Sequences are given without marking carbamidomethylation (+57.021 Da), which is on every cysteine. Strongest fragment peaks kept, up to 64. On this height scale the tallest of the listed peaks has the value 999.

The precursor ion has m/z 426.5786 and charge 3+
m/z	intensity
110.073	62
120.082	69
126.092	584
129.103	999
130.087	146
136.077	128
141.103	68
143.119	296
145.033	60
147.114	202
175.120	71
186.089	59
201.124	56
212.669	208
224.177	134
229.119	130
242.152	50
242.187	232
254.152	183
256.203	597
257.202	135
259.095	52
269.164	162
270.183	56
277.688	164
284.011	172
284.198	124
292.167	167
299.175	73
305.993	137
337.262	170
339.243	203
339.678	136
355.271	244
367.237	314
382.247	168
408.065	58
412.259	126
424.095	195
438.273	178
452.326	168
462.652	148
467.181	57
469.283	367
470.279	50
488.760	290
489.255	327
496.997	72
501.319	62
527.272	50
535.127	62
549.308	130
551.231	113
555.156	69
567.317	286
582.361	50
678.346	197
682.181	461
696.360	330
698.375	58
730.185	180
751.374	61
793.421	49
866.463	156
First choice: (+42.01)-KIQGIEEYKK
Posterior probability: 98%
Alternative assignments: none in contention
Modified residues: acetylation on the N-terminus | Chemical formula: C58H96N14O18 | Calculated monoisotopic mass: 1276.7027 Da | Mass error: +8.8 ppm | Cleavages seen: 7 of 9 | Source protein: Cytoplasmic dynein 1 light intermediate chain 1 (DYNC1LI1, Q9Y6G9) | Precursor neutral mass: 1276.714 Da | Order taken from the database: K1-I2, Y8-K9
Peak assignments: y1 (147.114), y3 (438.273), y4 (567.317), y5 (696.360), y7 (866.463), b2 (284.198), b3 (412.259), b4 (469.283), b5 (582.361), y1-H2O (129.103), y1-NH3 (130.087), y4-H2O (549.308), y5-H2O (678.346), y5-H2O++ (339.678), y8-H2O++ (488.760), y8-NH3++ (489.255), a1 (143.119), a2 (256.203), internal IQG (299.175), imm. Y (136.077)

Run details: The sample originates from Homo sapiens. Cleavage enzyme: trypsin. Fragment ions were generated by HCD.